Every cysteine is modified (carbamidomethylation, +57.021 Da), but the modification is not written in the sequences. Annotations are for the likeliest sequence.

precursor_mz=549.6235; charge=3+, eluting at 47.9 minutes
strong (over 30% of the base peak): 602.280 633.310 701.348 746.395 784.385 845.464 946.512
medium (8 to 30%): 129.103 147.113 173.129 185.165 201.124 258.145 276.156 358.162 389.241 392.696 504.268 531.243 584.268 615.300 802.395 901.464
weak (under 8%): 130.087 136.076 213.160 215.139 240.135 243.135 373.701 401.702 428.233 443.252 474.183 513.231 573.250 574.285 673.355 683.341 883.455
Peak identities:
147.113  y_1
276.156  y_2
389.241  y_3
504.268  y_4
633.310  y_5
746.395  y_6
373.701  y_6^2
845.464  y_7
946.512  y_8
531.243  b_5
602.280  b_6
701.348  b_7
802.395  b_8
401.702  b_8^2
901.464  b_9
129.103  y_1-H2O
130.087  y_1-NH3
258.145  y_2-H2O
615.300  y_5-H2O
513.231  b_5-H2O
584.268  b_6-H2O
683.341  b_7-H2O
784.385  b_8-H2O
392.696  b_8-H2O^2
883.455  b_9-H2O
574.285  a_6
673.355  a_7
173.129  internal VT-CO
185.165  internal VL-CO
201.124  internal VT
213.160  internal VL
215.139  internal LE-CO
243.135  internal LE
358.162  internal LED
443.252  internal TVLE
Peptide matches:
1) KSGEEAVTVLEDLEK (0.99)
Modifications: none; Molecular formula: C70H119N17O28; Mass error: +4.6 ppm; Source protein: Zinc finger protein 232 (ZNF232, Q9UNY5); Position in protein: 145-159; Protein's organism: Homo sapiens; Residues the ladder does not order: K1-E5

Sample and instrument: Sample origin: Homo sapiens. MS2 fragmentation method: HCD.